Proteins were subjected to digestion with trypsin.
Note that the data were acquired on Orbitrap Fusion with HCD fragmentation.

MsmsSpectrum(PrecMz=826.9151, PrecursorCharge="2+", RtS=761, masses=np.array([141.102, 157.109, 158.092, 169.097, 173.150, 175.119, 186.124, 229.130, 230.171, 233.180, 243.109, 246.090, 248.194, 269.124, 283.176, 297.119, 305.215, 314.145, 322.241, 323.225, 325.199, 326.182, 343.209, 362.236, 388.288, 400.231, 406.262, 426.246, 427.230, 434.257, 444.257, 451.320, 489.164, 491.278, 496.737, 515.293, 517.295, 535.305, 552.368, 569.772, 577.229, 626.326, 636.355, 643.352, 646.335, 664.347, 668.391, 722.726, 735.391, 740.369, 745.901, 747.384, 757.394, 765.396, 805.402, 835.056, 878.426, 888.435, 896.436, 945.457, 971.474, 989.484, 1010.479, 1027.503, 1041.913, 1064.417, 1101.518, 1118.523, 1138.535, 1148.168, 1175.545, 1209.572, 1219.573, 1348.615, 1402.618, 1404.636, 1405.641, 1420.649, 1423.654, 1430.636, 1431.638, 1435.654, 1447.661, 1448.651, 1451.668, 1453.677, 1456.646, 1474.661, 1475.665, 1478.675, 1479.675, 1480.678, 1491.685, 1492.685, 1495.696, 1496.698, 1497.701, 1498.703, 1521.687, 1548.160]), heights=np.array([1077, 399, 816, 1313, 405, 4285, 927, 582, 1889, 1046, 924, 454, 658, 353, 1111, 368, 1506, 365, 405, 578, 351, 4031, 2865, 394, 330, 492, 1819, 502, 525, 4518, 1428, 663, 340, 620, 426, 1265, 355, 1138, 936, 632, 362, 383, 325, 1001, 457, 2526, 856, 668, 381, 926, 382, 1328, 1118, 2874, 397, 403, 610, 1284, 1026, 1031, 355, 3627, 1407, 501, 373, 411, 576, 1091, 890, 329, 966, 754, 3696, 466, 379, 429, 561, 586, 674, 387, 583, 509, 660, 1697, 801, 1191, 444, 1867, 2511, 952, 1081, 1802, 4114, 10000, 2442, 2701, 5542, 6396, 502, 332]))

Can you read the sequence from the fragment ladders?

The precursor's neutral mass is 1651.816 Da, given m/z 826.9151 and charge 2+.

The y ladder begins at 19.018 (water plus a proton) and is read from the C-terminus:
y1 175.119: +156.101 = R
y3 343.209: +168.090 = possibly A + P
y4 444.257: +101.048 = T
y5 515.293: +71.036 = A
y6 643.352: +128.059 = Q
y7 757.394: +114.042 = N
y8 888.435: +131.041 = M
y9 989.484: +101.049 = T
y10 1118.523: +129.039 = E
y11 1219.573: +101.050 = T
Interval from the last y ion to the full peptide (MH+): 433.25 = E with the terminal +304.21

Reading from the N-terminal end, the b series starts at a proton (1.007):
b1 434.257: +433.250 = E with the terminal +304.21
b2 535.305: +101.048 = T
b3 664.347: +129.042 = E
b4 765.396: +101.049 = T
b5 896.436: +131.040 = M
b6 1010.479: +114.043 = N
b7 1138.535: +128.056 = Q
b8 1209.572: +71.037 = A

These steps get as far as [+304.2071]-ETETMNQAT<gap 168.090>R, leaving the gaps open.

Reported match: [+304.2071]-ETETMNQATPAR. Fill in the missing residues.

PA accounts for the 168.090 gap (calc. 168.090).
Total: 1651.816 Da calculated, 1651.816 Da from the precursor.

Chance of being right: 99%
Labelled peaks: 157.11 = y(1)-H2O, 158.09 = y(1)-NH3, 175.12 = y(1), 229.13 = y(2)-NH3, 305.22 = whole tag, 314.15 = int(NQA), 325.20 = y(3)-H2O, 326.18 = y(3)-NH3, 343.21 = y(3), 406.26 = a(1), 426.25 = y(4)-H2O, 427.23 = y(4)-NH3, 434.26 = b(1), 444.26 = y(4), 515.29 = y(5), 517.30 = b(2)-H2O, 535.31 = b(2), 626.33 = y(6)-NH3, 636.36 = a(3), 643.35 = y(6), 646.34 = b(3)-H2O, 664.35 = b(3), 740.37 = y(7)-NH3, 747.38 = b(4)-H2O, 757.39 = y(7), 765.40 = b(4), 878.43 = b(5)-H2O, 888.44 = y(8), 896.44 = b(5), 971.47 = y(9)-H2O, 989.48 = y(9), 1010.48 = b(6), 1118.52 = y(10), 1138.54 = b(7), 1209.57 = b(8), 1219.57 = y(11)